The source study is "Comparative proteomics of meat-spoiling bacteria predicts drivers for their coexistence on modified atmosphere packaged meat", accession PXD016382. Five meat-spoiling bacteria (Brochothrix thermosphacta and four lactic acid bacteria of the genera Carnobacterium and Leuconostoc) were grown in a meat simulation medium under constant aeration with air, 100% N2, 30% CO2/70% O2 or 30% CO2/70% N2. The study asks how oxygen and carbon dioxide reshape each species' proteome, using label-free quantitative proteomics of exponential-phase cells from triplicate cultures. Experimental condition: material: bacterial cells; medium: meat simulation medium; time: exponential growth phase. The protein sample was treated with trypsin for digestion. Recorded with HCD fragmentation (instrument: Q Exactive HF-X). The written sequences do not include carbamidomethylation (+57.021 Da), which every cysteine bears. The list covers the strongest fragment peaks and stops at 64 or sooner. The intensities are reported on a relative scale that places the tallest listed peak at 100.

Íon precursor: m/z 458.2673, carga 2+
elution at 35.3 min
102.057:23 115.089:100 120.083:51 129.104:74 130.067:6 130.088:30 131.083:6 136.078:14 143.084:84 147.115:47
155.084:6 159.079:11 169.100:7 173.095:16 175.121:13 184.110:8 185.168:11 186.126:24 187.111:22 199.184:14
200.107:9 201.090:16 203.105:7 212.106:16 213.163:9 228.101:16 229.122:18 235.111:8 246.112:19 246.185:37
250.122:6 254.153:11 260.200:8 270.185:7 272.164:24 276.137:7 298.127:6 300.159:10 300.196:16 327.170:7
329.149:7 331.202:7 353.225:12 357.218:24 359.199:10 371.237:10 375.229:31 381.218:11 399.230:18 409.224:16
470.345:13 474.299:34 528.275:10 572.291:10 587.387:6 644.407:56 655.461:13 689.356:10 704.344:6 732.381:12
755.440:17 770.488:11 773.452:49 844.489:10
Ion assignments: 147.12 y1; 246.19 y2; 375.23 y3; 474.30 y4; 587.39 y5; 644.41 y6; 773.45 y7; 844.49 y8; 143.08 b2; 329.15 b4; 129.10 y1-H2O; 130.09 y1-NH3; 357.22 y3-H2O; 755.44 y7-H2O; 115.09 a2; 173.10 int AE-CO; 185.17 int IV-CO; 201.09 int AE; 213.16 int IV; 229.12 int VE; 270.19 int GIV; 300.16 int EGI; 399.23 int EGIV; 102.06 imm E
First choice: AAEGIVEVK
Reliability: near certain
Modified residues: none
Mass error: +13.9 ppm
Matched intensity: 60%
Backbone bonds with an ion: 8 of 8
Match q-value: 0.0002
Protein: Proline--tRNA ligase (proS, A0A2X0R1A9)